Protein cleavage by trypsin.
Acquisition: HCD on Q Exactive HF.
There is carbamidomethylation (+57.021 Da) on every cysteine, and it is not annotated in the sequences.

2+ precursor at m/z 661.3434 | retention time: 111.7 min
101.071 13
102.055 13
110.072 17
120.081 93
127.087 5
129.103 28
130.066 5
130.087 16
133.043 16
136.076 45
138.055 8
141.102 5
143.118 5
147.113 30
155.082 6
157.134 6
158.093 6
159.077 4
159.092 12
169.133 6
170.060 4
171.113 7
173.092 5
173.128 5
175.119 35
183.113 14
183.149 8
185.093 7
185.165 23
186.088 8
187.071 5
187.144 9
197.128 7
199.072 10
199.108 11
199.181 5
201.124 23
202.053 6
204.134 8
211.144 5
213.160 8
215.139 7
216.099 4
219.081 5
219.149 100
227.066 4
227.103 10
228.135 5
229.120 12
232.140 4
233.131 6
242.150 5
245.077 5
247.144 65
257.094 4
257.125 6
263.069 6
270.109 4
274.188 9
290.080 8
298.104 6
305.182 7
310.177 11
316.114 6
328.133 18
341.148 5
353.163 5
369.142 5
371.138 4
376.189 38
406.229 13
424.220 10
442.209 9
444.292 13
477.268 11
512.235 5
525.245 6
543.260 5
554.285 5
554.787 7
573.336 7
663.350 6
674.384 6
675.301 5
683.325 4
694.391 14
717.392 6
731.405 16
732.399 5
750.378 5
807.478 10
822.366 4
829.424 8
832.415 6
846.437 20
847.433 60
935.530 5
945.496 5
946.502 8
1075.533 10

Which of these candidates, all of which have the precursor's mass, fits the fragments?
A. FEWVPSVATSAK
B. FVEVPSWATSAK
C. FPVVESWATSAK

Candidate B. Count of matched b and y ions: 4 for A, 12 for B and 6 for C.

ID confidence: 99%
Labelled peaks: 102.055 is E immonium, 120.081 is F immonium, 129.103 is y1-H2O, 130.087 is y1-NH3, 147.113 is y1, 155.082 is AT-H2O internal, 159.077 is SA internal, 159.092 is W immonium, 169.133 is VP-CO internal, 173.092 is AT internal, 185.093 is PS internal, 197.128 is VP internal, 201.124 is y2-NH3, 219.149 is a2, 229.120 is VE internal, 247.144 is b2, 305.182 is y3, 376.189 is b3, 406.229 is y4, 424.220 is y8++, 442.209 is PSWA internal, 477.268 is y5, 543.260 is PSWAT internal, 663.350 is y6, 750.378 is y7, 829.424 is y8-H2O, 847.433 is y8, 946.502 is y9, 1075.533 is y10